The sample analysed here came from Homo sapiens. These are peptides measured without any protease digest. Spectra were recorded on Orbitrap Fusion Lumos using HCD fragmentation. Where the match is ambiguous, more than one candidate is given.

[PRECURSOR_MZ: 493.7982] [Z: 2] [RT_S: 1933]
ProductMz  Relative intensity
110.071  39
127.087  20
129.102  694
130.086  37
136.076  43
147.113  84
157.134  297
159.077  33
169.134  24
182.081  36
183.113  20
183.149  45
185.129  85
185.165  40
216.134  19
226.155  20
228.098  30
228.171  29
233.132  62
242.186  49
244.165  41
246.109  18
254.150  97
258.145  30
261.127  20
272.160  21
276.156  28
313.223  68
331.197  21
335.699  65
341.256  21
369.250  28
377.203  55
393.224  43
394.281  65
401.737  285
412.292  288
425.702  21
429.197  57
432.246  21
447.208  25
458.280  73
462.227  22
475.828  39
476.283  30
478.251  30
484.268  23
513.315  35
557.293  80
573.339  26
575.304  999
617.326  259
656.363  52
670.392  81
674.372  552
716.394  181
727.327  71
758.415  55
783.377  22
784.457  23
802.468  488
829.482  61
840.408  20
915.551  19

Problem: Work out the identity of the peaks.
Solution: 147.11 = y1; 276.16 = y2; 377.20 = y3; 478.25 = y4; 575.30 = y5; 674.37 = y6; 802.47 = y7; 401.74 = y7^2; 915.55 = y8; 458.28 = y8^2; 185.13 = b2; 313.22 = b3; 412.29 = b4; 129.10 = y1-18; 130.09 = y1-17; 258.15 = y2-18; 557.29 = y5-18; 656.36 = y6-18; 784.46 = y7-18; 393.22 = y7-17^2; 394.28 = b4-18; 157.13 = a2; 228.17 = KV internal; 242.19 = LK internal; 341.26 = LKV internal; 429.20 = PTTE internal

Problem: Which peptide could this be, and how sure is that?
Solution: ALKVPTTEK - 99%

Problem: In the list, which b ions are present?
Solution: b2, b3 and b4.